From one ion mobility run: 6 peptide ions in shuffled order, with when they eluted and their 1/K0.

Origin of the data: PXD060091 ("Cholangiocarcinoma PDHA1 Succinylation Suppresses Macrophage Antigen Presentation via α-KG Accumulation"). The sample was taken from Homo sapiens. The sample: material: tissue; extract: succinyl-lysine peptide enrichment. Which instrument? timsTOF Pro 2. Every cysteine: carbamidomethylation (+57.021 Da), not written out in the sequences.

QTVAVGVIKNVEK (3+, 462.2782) RT 27.5 min; 1/K0 = 0.813
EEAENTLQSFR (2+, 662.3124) RT 24.1 min; 1/K0 = 0.944
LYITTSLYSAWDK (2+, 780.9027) RT 50.8 min; 1/K0 = 1.073
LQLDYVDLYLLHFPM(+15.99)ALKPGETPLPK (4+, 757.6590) RT 58.5 min; 1/K0 = 1.018
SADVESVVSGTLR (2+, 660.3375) RT 35.7 min; 1/K0 = 0.952
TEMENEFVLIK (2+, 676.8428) RT 43.7 min; 1/K0 = 0.992